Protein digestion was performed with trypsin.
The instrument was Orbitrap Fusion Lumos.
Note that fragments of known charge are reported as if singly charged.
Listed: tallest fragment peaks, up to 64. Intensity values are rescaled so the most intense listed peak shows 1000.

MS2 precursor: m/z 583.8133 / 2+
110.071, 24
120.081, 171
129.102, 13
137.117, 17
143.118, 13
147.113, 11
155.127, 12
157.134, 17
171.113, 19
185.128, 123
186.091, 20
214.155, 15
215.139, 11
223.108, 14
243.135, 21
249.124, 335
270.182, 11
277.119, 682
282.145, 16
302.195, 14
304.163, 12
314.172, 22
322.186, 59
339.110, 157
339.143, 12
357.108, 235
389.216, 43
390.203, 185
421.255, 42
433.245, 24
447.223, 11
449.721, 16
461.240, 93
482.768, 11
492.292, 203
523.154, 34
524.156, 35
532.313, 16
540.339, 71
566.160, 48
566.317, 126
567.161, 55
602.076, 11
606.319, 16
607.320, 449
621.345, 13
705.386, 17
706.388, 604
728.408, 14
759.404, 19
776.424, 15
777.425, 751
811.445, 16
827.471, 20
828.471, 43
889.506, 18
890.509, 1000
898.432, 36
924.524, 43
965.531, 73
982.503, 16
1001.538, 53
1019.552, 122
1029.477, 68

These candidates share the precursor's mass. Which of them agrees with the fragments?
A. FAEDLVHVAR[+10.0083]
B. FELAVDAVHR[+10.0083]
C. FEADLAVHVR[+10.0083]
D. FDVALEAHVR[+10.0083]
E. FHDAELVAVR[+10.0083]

Candidate B. Matched b and y ion counts: 4 for A, 15 for B, 6 for C, 6 for D and 3 for E.

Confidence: 0.99
Annotation: 185.13: y1; 322.19: y2; 421.26: y3; 492.29: y4; 607.32: y5; 304.16: y5++; 706.39: y6; 777.43: y7; 389.22: y7++; 890.51: y8; 1019.55: y9; 277.12: b2; 390.20: b3; 461.24: b4; 982.50: b9; 1001.54: y9-H2O; 249.12: a2; 433.25: a4; 143.12: int AV-CO; 171.11: int AV; 215.14: int EL-CO; 243.14: int EL; 314.17: int ELA; 110.07: imm(H); 120.08: imm(F)